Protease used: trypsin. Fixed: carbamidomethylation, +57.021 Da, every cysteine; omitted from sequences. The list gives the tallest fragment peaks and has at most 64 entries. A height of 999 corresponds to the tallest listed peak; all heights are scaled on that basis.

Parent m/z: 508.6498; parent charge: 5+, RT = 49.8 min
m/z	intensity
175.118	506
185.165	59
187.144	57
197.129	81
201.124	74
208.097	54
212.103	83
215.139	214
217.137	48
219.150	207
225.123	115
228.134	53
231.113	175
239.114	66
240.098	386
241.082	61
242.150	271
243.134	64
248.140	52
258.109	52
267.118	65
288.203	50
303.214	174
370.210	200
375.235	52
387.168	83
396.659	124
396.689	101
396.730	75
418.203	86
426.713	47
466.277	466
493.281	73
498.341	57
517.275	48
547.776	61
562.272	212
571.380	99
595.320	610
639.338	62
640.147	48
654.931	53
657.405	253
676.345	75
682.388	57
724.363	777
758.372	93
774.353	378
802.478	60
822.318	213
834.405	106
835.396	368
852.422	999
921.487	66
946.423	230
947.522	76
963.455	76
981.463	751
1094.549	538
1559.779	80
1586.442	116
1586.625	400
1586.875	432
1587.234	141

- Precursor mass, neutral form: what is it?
  Take the m/z, subtract 1.00728, multiply what remains by 5, and you get 2538.213 Da.

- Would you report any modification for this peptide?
  Yes, the peptide is modified: oxidation on M9.

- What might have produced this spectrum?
  LQQFFNHHM(ox)FVLEQEEYKR (0.99)

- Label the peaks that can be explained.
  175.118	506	y_1+
185.165	59	unassigned
187.144	57	unassigned
197.129	81	unassigned
201.124	74	unassigned
208.097	54	unassigned
212.103	83	unassigned
215.139	214	int. LE-CO
217.137	48	unassigned
219.150	207	unassigned
225.123	115	b_2-NH3+
228.134	53	unassigned
231.113	175	unassigned
239.114	66	unassigned
240.098	386	int. EQ-H2O
241.082	61	unassigned
242.150	271	b_2+
243.134	64	int. LE
248.140	52	unassigned
258.109	52	int. EQ
267.118	65	unassigned
288.203	50	unassigned
303.214	174	y_2+
370.210	200	b_3+
375.235	52	unassigned
387.168	83	unassigned
396.659	124	unassigned
396.689	101	unassigned
396.730	75	unassigned
418.203	86	y_6-NH3++
426.713	47	y_6++
466.277	466	y_3+
493.281	73	unassigned
498.341	57	unassigned
517.275	48	b_4+
547.776	61	y_8++
562.272	212	unassigned
571.380	99	unassigned
595.320	610	y_4+
639.338	62	unassigned
640.147	48	unassigned
654.931	53	unassigned
657.405	253	unassigned
676.345	75	unassigned
682.388	57	unassigned
724.363	777	y_5+
758.372	93	unassigned
774.353	378	unassigned
802.478	60	unassigned
822.318	213	unassigned
834.405	106	y_6-H2O+
835.396	368	y_6-NH3+
852.422	999	y_6+
921.487	66	unassigned
946.423	230	unassigned
947.522	76	unassigned
963.455	76	y_7-H2O+
981.463	751	y_7+
1094.549	538	y_8+
1559.779	80	unassigned
1586.442	116	unassigned
1586.625	400	unassigned
1586.875	432	unassigned
1587.234	141	unassigned

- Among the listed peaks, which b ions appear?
  b2, b3 and b4.